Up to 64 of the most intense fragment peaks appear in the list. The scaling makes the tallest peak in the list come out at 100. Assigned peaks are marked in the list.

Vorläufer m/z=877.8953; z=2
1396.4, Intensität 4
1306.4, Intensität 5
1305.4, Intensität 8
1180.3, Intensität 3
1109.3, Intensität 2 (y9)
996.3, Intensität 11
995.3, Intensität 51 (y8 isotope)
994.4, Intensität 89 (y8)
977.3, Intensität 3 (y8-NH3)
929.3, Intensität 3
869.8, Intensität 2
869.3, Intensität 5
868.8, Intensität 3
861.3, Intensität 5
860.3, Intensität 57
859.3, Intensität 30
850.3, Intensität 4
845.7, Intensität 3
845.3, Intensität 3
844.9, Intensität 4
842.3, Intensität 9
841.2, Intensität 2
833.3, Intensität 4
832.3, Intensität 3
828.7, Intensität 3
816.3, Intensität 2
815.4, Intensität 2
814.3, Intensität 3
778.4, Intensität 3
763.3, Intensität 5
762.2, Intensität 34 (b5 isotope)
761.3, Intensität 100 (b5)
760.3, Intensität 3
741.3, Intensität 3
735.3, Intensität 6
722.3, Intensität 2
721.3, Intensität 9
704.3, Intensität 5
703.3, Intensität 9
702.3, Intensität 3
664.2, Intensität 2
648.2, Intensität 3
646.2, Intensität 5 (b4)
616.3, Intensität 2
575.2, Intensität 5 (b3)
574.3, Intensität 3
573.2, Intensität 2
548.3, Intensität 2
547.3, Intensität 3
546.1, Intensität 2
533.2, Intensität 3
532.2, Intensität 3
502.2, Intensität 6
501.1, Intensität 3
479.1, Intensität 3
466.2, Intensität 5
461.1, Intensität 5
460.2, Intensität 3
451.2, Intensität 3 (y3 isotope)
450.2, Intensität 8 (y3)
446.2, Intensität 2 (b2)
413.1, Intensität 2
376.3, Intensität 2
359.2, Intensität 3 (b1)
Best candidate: (+229.16)-ESEADPATC(+57.02)DFQR [0.99]
Theoretical neutral mass: 1753.7780 Da; Precursor mass error: -1.1 ppm; Matched intensity: 52%; Protein: Secreted phosphoprotein 24 (SPP2, Q27967); Residues: 89-101; Observed mass: 1753.776 Da; Order not fixed by the main ion series: P6-D10, F11-R13

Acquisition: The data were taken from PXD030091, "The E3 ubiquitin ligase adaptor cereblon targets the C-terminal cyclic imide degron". The study's record names Homo sapiens and Bos taurus. Conditions of this sample: strain: MM.1S; material: cells. The digest was prepared with trypsin. Acquisition: CID on Orbitrap Fusion Lumos. Expect fragment mass errors of up to 0.5 m/z.